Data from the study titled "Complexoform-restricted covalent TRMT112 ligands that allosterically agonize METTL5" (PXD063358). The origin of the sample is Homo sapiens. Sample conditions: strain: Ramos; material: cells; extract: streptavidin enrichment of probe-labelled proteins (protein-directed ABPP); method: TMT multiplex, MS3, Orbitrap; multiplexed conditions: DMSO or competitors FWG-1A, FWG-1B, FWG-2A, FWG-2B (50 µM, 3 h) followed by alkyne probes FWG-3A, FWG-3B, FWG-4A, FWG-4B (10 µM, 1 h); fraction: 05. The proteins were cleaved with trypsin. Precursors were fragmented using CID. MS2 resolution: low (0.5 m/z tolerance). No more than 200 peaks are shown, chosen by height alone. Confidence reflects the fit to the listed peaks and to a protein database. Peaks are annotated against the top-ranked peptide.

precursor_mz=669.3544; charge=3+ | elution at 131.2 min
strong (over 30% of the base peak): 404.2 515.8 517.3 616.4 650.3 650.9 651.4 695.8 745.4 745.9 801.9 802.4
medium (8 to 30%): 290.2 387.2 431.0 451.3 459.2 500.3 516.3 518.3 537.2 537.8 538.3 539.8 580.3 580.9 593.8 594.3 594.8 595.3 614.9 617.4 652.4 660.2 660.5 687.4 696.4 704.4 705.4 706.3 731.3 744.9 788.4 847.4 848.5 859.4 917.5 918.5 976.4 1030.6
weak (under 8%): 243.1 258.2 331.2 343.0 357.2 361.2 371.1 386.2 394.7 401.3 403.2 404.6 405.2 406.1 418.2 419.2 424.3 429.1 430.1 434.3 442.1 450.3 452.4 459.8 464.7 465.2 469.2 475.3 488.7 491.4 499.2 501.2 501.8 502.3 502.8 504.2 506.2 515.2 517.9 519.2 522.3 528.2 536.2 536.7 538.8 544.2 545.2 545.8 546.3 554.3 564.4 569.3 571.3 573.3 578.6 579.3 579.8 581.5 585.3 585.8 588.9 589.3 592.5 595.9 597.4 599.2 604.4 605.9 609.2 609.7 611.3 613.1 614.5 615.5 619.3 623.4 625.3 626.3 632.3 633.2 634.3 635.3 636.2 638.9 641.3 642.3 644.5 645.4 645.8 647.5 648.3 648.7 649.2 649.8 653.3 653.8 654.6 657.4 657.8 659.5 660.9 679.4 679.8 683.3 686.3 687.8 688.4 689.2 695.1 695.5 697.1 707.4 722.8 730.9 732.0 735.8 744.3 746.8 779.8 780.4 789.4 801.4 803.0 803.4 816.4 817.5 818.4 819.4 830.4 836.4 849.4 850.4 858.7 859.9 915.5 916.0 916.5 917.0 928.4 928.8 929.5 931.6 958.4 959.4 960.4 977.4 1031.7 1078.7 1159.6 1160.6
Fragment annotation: b10^2 = 745.4; b8-H2O^2 = 651.4; y4 = 517.3; y3 = 404.2; b11^2 = 801.9; b9^2 = 695.8; y5 = 616.4; b5 = 917.5; b7^2 = 580.3; y7 = 847.4; y2 = 290.2; y6 = 687.4; y12^2 = 731.3; y8 = 976.4; y5+i = 617.4; b5+i = 918.5; b4 = 788.4; b6 = 1030.6; b8^2 = 660.2; y7+i = 848.5; y3-NH3 = 387.2; y4-NH3 = 500.3; y8+i = 977.4; b3 = 659.5; b7 = 1159.6; y4-NH3+i = 501.2; b6+i = 1031.7; b7+i = 1160.6; b4+i = 789.4
Likeliest peptide: [TMTpro]-IQLEEIEC[Carbamidomethyl]AVLNDR
Assignment confidence: very high, 99%
Modified residues: a TMTpro tag on the N-terminus and carbamidomethylation on C8
Precursor error: -3.0 ppm
Cleavages seen: 11 of 13
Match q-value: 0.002
Protein match: Aftiphilin (AFTPH, Q6ULP2)
Position in protein: 243-256
Organism: Homo sapiens